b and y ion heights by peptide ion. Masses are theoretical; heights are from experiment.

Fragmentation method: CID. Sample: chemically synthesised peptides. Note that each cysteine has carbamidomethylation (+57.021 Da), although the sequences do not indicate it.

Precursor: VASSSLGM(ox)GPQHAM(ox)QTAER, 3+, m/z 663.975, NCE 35
(258.145 183) (b3)
(302.656 21) (y5 2+)
(304.162 34) (y2)
(345.177 101) (b4)
(375.199 96) (y3)
(376.174 44) (y6 2+)
(411.692 42) (y7 2+)
(432.209 203) (b5)
(476.246 112) (y4)
(480.222 217) (y8 2+)
(544.251 167) (y9 2+)
(545.293 1025) (b6)
(584.774 198) (b12 2+)
(592.777 516) (y10 2+)
(604.305 245) (y5)
(620.293 205) (b13 2+)
(621.288 3391) (y11 2+)
(693.811 94) (b14 2+)
(694.806 1245) (y12 2+)
(723.317 10000) (y13 2+)
(749.350 389) (b8)
(751.340 205) (y6)
(757.840 72) (b15 2+)
(779.859 4526) (y14 2+)
(806.371 331) (b9)
(808.364 72) (b16 2+)
(822.377 142) (y7)
(823.375 4229) (y15 2+)
(843.882 55) (b17 2+)
(866.891 2788) (y16 2+)
(903.424 199) (b10)
(908.404 103) (b18 2+)
(910.407 9966) (y17 2+)
(945.925 1394) (y18 2+)
(959.436 40) (y8)
(1031.483 25) (b11)
(1087.495 15) (y9)
(1168.542 6) (b12)
(1184.548 11) (y10)
(1239.579 9) (b13)
(1241.569 19) (y11)
(1386.614 8) (b14)
(1645.742 14) (y15)

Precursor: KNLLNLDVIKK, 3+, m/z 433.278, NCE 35
(138.108 20) (y2 2+)
(147.113 874) (y1)
(194.650 68) (y3 2+)
(235.160 280) (b4 2+)
(243.145 409) (b2)
(244.184 2710) (y4 2+)
(275.208 1134) (y2)
(292.182 367) (b5 2+)
(301.697 1995) (y5 2+)
(348.724 583) (b6 2+)
(356.229 1243) (b3)
(358.239 2666) (y6 2+)
(388.292 5068) (y3)
(406.237 593) (b7 2+)
(415.261 1793) (y7 2+)
(455.771 157) (b8 2+)
(469.313 2316) (b4)
(471.803 1702) (y8 2+)
(487.360 6289) (y4)
(512.313 65) (b9 2+)
(528.345 2000) (y9 2+)
(583.356 4580) (b5)
(585.366 10000) (y10 2+)
(602.387 7993) (y5)
(696.440 883) (b6)
(715.471 1449) (y6)
(811.467 2230) (b7)
(829.514 946) (y7)
(910.536 345) (b8)
(942.598 615) (y8)
(1023.620 597) (b9)

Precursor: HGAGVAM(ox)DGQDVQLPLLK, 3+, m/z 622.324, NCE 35
(187.144 49) (y3 2+)
(195.088 10) (b2)
(235.670 10) (y4 2+)
(247.130 26) (b6 2+)
(260.197 309) (y2)
(266.125 71) (b3)
(292.213 27) (y5 2+)
(320.647 430) (b7 2+)
(323.146 45) (b4)
(356.242 368) (y6 2+)
(373.281 193) (y3)
(378.161 147) (b8 2+)
(405.776 548) (y7 2+)
(406.671 620) (b9 2+)
(422.215 644) (b5)
(463.289 368) (y8 2+)
(470.334 9004) (y4)
(470.701 9004) (b10 2+)
(493.252 707) (b6)
(527.319 668) (y9 2+)
(528.214 3066) (b11 2+)
(555.830 622) (y10 2+)
(577.748 5635) (b12 2+)
(583.418 2749) (y5)
(613.343 1107) (y11 2+)
(640.287 845) (b7)
(641.778 2010) (b13 2+)
(686.861 170) (y12 2+)
(698.320 10000) (b14 2+)
(711.476 5068) (y6)
(722.379 158) (y13 2+)
(746.846 343) (b15 2+)
(755.314 528) (b8)
(800.424 88) (y15 2+)
(803.388 1493) (b16 2+)
(810.545 1315) (y7)
(812.336 655) (b9)
(859.930 5723) (b17 2+)
(864.453 56) (y17 2+)
(925.572 1333) (y8)
(940.394 509) (b10)
(1053.630 230) (y9)
(1055.421 471) (b11)
(1110.652 46) (y10)
(1154.490 219) (b12)
(1225.679 139) (y11)
(1282.548 54) (b13)
(1395.632 120) (b14)

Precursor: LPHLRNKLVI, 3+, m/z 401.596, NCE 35
(132.102 426) (y1)
(211.144 964) (b2)
(231.147 171) (b4 2+)
(231.170 171) (y2)
(293.700 11) (y5 2+)
(309.198 139) (b5 2+)
(344.254 62) (y3)
(366.219 53) (b6 2+)
(371.750 188) (y6 2+)
(428.292 1057) (y7 2+)
(430.267 237) (b7 2+)
(461.287 38) (b4)
(486.809 585) (b8 2+)
(496.822 4682) (y8 2+)
(536.343 2174) (b9 2+)
(545.348 10000) (y9 2+)
(586.392 67) (y5)
(617.388 13) (b5)
(731.431 3) (b6)
(742.493 28) (y6)
(855.577 26) (y7)
(859.526 56) (b7)
(972.610 3) (b8)
(992.636 1) (y8)

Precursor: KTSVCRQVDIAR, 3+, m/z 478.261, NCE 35
(159.095 12) (b3 2+)
(175.119 138) (y1)
(180.124 1) (y3 2+)
(230.150 60) (b2)
(246.156 33) (y2)
(287.171 6) (y5 2+)
(317.182 12) (b3)
(351.201 39) (y6 2+)
(359.240 1176) (y3)
(366.695 56) (b6 2+)
(416.250 42) (b4)
(429.251 126) (y7 2+)
(430.724 47) (b7 2+)
(474.267 80) (y4)
(480.258 6) (b8 2+)
(509.267 340) (y8 2+)
(537.772 374) (b9 2+)
(558.801 246) (y9 2+)
(573.336 125) (y5)
(576.281 15) (b5)
(594.314 61) (b10 2+)
(602.317 3022) (y10 2+)
(629.832 149) (b11 2+)
(652.841 10000) (y11 2+)
(701.394 107) (y6)
(732.382 17) (b6)
(857.495 1) (y7)
(860.441 1) (b7)
(959.509 5) (b8)
(1074.536 1) (b9)

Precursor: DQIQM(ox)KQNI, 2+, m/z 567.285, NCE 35
(244.093 2864) (b2)
(246.145 1371) (y2)
(357.177 1733) (b3)
(374.203 237) (y3)
(380.687 71) (b6 2+)
(389.200 446) (y6 2+)
(444.716 991) (b7 2+)
(445.742 884) (y7 2+)
(485.235 1499) (b4)
(501.737 10000) (b8 2+)
(502.298 9160) (y4)
(509.771 461) (y8 2+)
(632.271 1665) (b5)
(649.334 1323) (y5)
(760.366 1541) (b6)
(777.392 2341) (y6)
(888.424 3374) (b7)
(890.476 1752) (y7)
(1002.467 216) (b8)

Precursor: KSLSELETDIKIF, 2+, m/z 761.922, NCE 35
(216.134 4) (b2)
(279.170 318) (y2)
(329.218 47) (b3)
(394.213 16) (b7 2+)
(407.265 465) (y3)
(416.250 64) (b4)
(502.251 83) (b9 2+)
(520.349 1054) (y4)
(545.293 337) (b5)
(554.300 34) (y9 2+)
(558.793 53) (b10 2+)
(622.840 603) (b11 2+)
(635.376 155) (y5)
(654.358 25) (y11 2+)
(658.377 550) (b6)
(679.382 10000) (b12 2+)
(697.874 71) (y12 2+)
(736.424 334) (y6)
(787.420 614) (b7)
(865.467 261) (y7)
(888.467 235) (b8)
(978.551 263) (y8)
(1003.494 3044) (b9)
(1107.593 82) (y9)
(1116.578 3806) (b10)
(1194.625 171) (y10)
(1244.673 1597) (b11)
(1307.709 147) (y11)
(1357.757 10) (b12)
(1394.741 410) (y12)

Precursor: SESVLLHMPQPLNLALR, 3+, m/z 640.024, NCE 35
(217.082 506) (b2)
(288.203 390) (y2)
(304.114 288) (b3)
(350.229 75) (y6 2+)
(359.240 723) (y3)
(383.708 83) (b7 2+)
(398.756 2554) (y7 2+)
(403.182 1385) (b4)
(449.229 266) (b8 2+)
(462.785 195) (y8 2+)
(472.324 635) (y4)
(497.755 8901) (b9 2+)
(511.311 956) (y9 2+)
(516.266 548) (b5)
(561.784 2583) (b10 2+)
(586.367 2195) (y5)
(610.311 1558) (b11 2+)
(629.350 1056) (b6)
(645.361 41) (y11 2+)
(666.853 673) (b12 2+)
(699.451 476) (y6)
(758.445 10000) (y13 2+)
(766.409 764) (b7)
(796.504 2722) (y7)
(807.979 623) (y14 2+)
(815.935 505) (b15 2+)
(872.477 288) (b16 2+)
(897.450 656) (b8)
(916.017 160) (y16 2+)
(924.562 156) (y8)
(994.503 594) (b9)
(1021.615 438) (y9)
(1122.561 840) (b10)
(1219.614 44) (b11)

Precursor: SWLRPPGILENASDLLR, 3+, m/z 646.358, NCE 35
(201.147 108) (y3 2+)
(272.156 232) (b4 2+)
(274.119 1586) (b2)
(288.203 584) (y2)
(302.177 75) (y5 2+)
(369.208 287) (b6 2+)
(387.203 317) (b3)
(394.717 599) (y7 2+)
(401.287 760) (y3)
(454.261 1533) (b8 2+)
(459.238 378) (y8 2+)
(510.803 3494) (b9 2+)
(515.780 1294) (y9 2+)
(516.314 2032) (y4)
(543.304 1587) (b4)
(572.322 354) (y10 2+)
(575.324 7368) (b10 2+)
(600.833 679) (y11 2+)
(603.346 5996) (y5)
(632.346 2627) (b11 2+)
(640.357 2048) (b5)
(667.864 10000) (b12 2+)
(674.383 1776) (y6)
(697.886 2230) (y13 2+)
(711.380 1770) (b13 2+)
(737.409 132) (b6)
(768.894 1223) (b14 2+)
(775.936 2798) (y14 2+)
(788.426 4170) (y7)
(794.431 831) (b7)
(825.436 1912) (b15 2+)
(832.478 8203) (y15 2+)
(881.978 4077) (b16 2+)
(907.515 2725) (b8)
(917.469 2039) (y8)
(925.518 204) (y16 2+)
(1020.599 1066) (b9)
(1030.553 649) (y9)
(1143.637 52) (y10)
(1149.641 359) (b10)
(1297.711 34) (y12)

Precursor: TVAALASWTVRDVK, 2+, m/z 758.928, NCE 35
(246.181 1788) (y2)
(272.160 1018) (b3)
(343.198 898) (b4)
(361.208 378) (y3)
(452.256 151) (y7 2+)
(456.282 676) (b5)
(495.772 325) (y8 2+)
(517.309 1350) (y4)
(527.319 665) (b6)
(531.291 1777) (y9 2+)
(614.351 432) (b7)
(616.378 1144) (y5)
(623.351 1124) (y11 2+)
(636.341 2664) (b12 2+)
(658.870 4832) (y12 2+)
(708.404 607) (y13 2+)
(717.425 2688) (y6)
(800.430 236) (b8)
(901.478 246) (b9)
(903.505 2568) (y7)
(990.537 5020) (y8)
(1000.546 548) (b10)
(1061.574 9102) (y9)
(1156.647 1394) (b11)
(1174.658 2361) (y10)
(1245.695 671) (y11)
(1271.674 10000) (b12)
(1316.732 726) (y12)
(1370.743 3914) (b13)

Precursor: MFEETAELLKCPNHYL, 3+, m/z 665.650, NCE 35
(279.116 757) (b2)
(295.165 80) (y2)
(322.164 36) (y5 2+)
(402.179 75) (y6 2+)
(408.159 263) (b3)
(432.224 53) (y3)
(466.226 198) (y7 2+)
(522.768 99) (y8 2+)
(537.201 146) (b4)
(546.267 74) (y4)
(579.310 350) (y9 2+)
(596.800 38) (b10 2+)
(638.249 482) (b5)
(643.320 488) (y5)
(643.832 488) (y10 2+)
(679.350 440) (y11 2+)
(709.286 38) (b6)
(725.341 11) (b12 2+)
(729.874 558) (y12 2+)
(782.363 35) (b13 2+)
(794.395 1980) (y13 2+)
(803.350 356) (y6)
(838.329 119) (b7)
(850.892 491) (b14 2+)
(858.917 10000) (y14 2+)
(931.445 174) (y7)
(932.451 4963) (y15 2+)
(951.413 72) (b8)
(1044.530 62) (y8)
(1064.497 98) (b9)
(1157.614 34) (y9)
(1192.592 19) (b10)
(1286.656 10) (y10)
(1352.622 4) (b11)
(1458.741 1) (y12)

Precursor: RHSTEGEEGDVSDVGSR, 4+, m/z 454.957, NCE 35
(160.090 3) (y3 2+)
(161.421 8) (b4 3+)
(175.119 143) (y1)
(191.103 28) (b3 2+)
(204.435 22) (b5 3+)
(209.624 405) (y4 2+)
(223.442 18) (b6 3+)
(241.627 66) (b4 2+)
(262.151 475) (y2)
(266.456 72) (b7 3+)
(267.138 508) (y5 2+)
(294.167 133) (b2)
(306.148 112) (b5 2+)
(309.470 81) (b8 3+)
(310.654 2007) (y6 2+)
(319.172 6924) (y3)
(328.477 40) (b9 3+)
(334.659 46) (b6 2+)
(360.188 670) (y7 2+)
(366.820 260) (b10 3+)
(381.199 69) (b3)
(399.180 277) (b7 2+)
(399.843 3086) (b11 3+)
(417.701 214) (y8 2+)
(418.241 1803) (y4)
(428.853 4717) (b12 3+)
(446.212 2747) (y9 2+)
(463.702 366) (b8 2+)
(467.196 912) (b13 3+)
(482.247 69) (b4)
(492.212 254) (b9 2+)
(500.218 10000) (b14 3+)
(519.225 1471) (b15 3+)
(533.268 2153) (y5)
(548.236 266) (b16 3+)
(549.726 6440) (b10 2+)
(554.240 103) (y16 3+)
(575.255 1136) (y11 2+)
(599.260 5610) (b11 2+)
(611.290 121) (b5)
(620.300 2844) (y6)
(642.776 1514) (b12 2+)
(668.287 20) (y13 2+)
(668.311 20) (b6)
(700.290 9424) (b13 2+)
(719.368 120) (y7)
(749.824 10) (b14 2+)
(762.326 20) (y15 2+)
(778.335 63) (b15 2+)
(797.354 28) (b7)
(821.851 3) (b16 2+)
(830.856 3) (y16 2+)
(834.395 3) (y8)
(891.417 8) (y9)
(926.396 6) (b8)
(983.418 2) (b9)
(1098.445 10) (b10)